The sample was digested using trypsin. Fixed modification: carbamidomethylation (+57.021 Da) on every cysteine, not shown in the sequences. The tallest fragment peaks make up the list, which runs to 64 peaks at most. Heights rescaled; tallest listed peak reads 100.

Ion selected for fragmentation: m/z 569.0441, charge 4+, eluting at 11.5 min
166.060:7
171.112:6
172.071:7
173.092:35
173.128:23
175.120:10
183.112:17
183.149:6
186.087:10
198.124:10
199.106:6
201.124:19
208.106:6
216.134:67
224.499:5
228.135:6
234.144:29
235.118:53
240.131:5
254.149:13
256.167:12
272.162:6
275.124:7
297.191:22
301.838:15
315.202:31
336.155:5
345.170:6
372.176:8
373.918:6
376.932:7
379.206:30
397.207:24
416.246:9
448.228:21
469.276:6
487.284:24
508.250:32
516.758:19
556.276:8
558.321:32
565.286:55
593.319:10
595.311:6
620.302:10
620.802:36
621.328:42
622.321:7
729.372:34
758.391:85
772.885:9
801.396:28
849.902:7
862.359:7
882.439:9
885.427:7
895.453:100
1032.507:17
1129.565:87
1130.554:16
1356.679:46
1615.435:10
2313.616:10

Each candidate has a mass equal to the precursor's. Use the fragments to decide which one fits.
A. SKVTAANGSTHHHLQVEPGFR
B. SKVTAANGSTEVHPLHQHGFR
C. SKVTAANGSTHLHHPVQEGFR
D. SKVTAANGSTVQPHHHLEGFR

D fits best.

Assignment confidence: very strong
Interpreted peaks:
| m/z | ion |
|---|---|
| 175.120 | y1 |
| 379.206 | y3 |
| 508.250 | y4 |
| 621.328 | y5 |
| 758.391 | y6 |
| 895.453 | y7 |
| 448.228 | y7^2 |
| 1032.507 | y8 |
| 516.758 | y8^2 |
| 1129.565 | y9 |
| 565.286 | y9^2 |
| 1356.679 | y11 |
| 729.372 | y12^2 |
| 772.885 | y13^2 |
| 801.396 | y14^2 |
| 216.134 | b2 |
| 315.202 | b3 |
| 416.246 | b4 |
| 487.284 | b5 |
| 558.321 | b6 |
| 556.276 | y9-H2O^2 |
| 620.302 | y10-H2O^2 |
| 620.802 | y10-NH3^2 |
| 849.902 | y15-NH3^2 |
| 885.427 | y16-NH3^2 |
| 198.124 | b2-H2O |
| 199.106 | b2-NH3 |
| 297.191 | b3-H2O |
| 469.276 | b5-H2O |
| 172.071 | int(NG) |
| 173.092 | int(TA) |
| 173.128 | int(VT-CO) |
| 183.112 | int(VT-H2O) |
| 186.087 | int(AN) |
| 201.124 | int(VT) |
| 228.135 | int(VQ) |
| 235.118 | int(PH) |
| 275.124 | int(HH) |
| 372.176 | int(PHH) |
| 622.321 | int(PHHHL) |